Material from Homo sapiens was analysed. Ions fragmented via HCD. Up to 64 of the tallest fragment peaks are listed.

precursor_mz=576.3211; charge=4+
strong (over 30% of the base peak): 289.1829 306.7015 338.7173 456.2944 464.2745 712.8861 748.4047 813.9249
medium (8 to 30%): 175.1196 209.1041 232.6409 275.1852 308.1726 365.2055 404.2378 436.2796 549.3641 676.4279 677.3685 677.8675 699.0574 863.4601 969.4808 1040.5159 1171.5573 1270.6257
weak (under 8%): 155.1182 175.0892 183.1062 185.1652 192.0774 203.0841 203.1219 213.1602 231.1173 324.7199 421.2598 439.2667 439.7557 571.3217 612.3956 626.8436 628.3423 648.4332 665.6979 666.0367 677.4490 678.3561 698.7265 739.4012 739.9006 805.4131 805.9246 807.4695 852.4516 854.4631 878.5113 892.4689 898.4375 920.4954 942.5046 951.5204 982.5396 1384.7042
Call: RAHVIVMAATNRPNSIDPALR
Certainty: 99%
Molecular formula: C98H168N34O28S; Theoretical neutral mass: 2301.2488 Da; Intensity explained: 75%; Backbone bonds with an ion: 12 of 20; Measured neutral mass: 2301.255 Da; Order not fixed by the main ion series: R1-H3, N11-R12, P13-I16, P18-L20
Peak labels: 175.0892 -> internal-MA-CO; 175.1196 -> y1; 183.1062 -> b3^2+; 185.1652 -> internal-VI-CO; 203.0841 -> internal-MA; 203.1219 -> internal-VM-CO; 209.1041 -> internal-AH; 213.1602 -> internal-VI; 231.1173 -> internal-VM; 232.6409 -> b4^2+; 289.1829 -> b5^2+; 308.1726 -> internal-AHV; 338.7173 -> b6^2+; 365.2055 -> b3; 404.2378 -> b7^2+; 421.2598 -> internal-AHVI; 436.2796 -> a4; 439.2667 -> y4-NH3; 439.7557 -> b8^2+; 456.2944 -> y4; 464.2745 -> b4; 571.3217 -> y5; 626.8436 -> y11^2+; 648.4332 -> a6; 676.4279 -> b6; 677.3685 -> y12^2+; 677.8675 -> y12^2+ iso1; 712.8861 -> y13^2+; 739.4012 -> y14-H2O^2+; 739.9006 -> y14-H2O^2+ iso1; 748.4047 -> y14^2+; 805.4131 -> y15-NH3^2+; 807.4695 -> b7; 813.9249 -> y15^2+; 863.4601 -> y16^2+; 878.5113 -> b8; 982.5396 -> y9